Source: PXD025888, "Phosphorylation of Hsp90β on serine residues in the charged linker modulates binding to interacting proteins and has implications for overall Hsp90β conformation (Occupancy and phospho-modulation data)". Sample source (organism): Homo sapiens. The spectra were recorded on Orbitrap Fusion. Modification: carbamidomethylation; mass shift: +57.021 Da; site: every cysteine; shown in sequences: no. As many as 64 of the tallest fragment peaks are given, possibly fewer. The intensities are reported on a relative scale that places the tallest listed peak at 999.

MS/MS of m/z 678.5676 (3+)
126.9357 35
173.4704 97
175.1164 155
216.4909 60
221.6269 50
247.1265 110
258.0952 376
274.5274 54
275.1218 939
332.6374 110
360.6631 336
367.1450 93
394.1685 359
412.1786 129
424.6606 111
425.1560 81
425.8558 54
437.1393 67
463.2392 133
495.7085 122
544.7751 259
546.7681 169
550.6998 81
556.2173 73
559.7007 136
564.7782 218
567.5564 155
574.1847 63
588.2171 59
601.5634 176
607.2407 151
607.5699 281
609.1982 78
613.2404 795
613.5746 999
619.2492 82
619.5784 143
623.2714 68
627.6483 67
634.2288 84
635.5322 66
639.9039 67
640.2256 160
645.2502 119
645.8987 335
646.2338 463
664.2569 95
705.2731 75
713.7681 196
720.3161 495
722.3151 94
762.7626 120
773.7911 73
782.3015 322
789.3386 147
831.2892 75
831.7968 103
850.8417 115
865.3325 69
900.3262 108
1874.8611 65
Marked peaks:
| m/z | ion |
|---|---|
| 175.1164 | y1 |
| 463.2392 | y3 |
| 623.2714 | y4 |
| 720.3161 | y5 |
| 360.6631 | y5(2+) |
| 275.1218 | b2 |
| 412.1786 | b3 |
| 664.2569 | b5 |
| 332.6374 | b5(2+) |
| 574.1847 | b9(2+) |
| 789.3386 | y6-H3PO4 |
| 495.7085 | y8-H3PO4(2+) |
| 762.7626 | y12-H3PO4(2+) |
| 394.1685 | b3-H2O |
| 646.2338 | b5-H2O |
| 367.1450 | b6-H3PO4(2+) |
| 424.6606 | b7-H3PO4(2+) |
| 247.1265 | a2 |
| 645.8987 | parent-H3PO4(3+) |
| 425.1560 | b7-H3PO4(2+)+i |
Interpretation: HHHHDS(ph)DSNS(ph)PCCKR - 0.98
Modified residues: phosphorylation on S6 and phosphorylation on S10
Monoisotopic mass: 2032.6819 Da
Error: -0.5 ppm
Share of listed intensity explained: 41%
Taxon: Homo sapiens
Stretches of unproven order: H4-D5, S6-N9, C13-K14